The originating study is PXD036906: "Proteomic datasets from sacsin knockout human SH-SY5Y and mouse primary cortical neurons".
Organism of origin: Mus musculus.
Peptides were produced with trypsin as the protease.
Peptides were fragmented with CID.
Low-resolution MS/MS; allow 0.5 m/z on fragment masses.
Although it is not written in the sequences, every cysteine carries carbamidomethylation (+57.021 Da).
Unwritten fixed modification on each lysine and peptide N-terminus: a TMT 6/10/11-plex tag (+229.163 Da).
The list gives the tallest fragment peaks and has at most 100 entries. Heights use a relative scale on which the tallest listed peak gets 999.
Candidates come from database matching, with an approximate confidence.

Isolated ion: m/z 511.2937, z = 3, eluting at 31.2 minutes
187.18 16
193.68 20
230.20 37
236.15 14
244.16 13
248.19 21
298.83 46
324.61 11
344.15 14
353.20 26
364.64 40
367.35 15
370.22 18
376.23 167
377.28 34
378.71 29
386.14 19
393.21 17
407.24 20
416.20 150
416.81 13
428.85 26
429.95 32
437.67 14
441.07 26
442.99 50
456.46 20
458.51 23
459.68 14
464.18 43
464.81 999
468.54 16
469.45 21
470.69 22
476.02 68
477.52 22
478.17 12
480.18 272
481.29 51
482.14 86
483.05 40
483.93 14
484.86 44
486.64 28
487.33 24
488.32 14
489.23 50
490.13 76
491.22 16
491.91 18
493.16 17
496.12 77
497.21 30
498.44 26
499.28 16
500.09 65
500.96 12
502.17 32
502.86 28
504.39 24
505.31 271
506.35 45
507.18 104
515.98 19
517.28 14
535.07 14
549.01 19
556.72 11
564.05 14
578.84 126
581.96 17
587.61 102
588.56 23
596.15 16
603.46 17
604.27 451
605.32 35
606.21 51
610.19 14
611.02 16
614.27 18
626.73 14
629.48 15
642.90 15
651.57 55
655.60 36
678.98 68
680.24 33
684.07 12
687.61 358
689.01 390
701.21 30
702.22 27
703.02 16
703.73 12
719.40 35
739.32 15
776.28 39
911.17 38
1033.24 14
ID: RLPCGDVEK
Certainty: near certain, 99%
Mods: only the fixed ones
Molecular formula: C60[13C]8H116N16[15N]2O19S
Calculated monoisotopic mass: 1530.8594 Da
Mass error: -0.1 ppm
Intensity explained: 41%
Source protein: Protein CLEC16A (Clec16a, Q80U30)
Position in protein: 638-646
Precursor neutral mass: 1530.859 Da
Marked peaks: 464.81 (b6(2+)); 604.27 (y3); 505.31 (y2); 376.23 (y1); 578.84 (b8(2+)); 482.14 (b2-17); 506.35 (y2 iso1); 776.28 (y5); 719.40 (y4); 605.32 (y3 iso1); 377.28 (y1 iso1); 378.71 (b4(2+)); 487.33 (y2-18); 407.24 (b5(2+))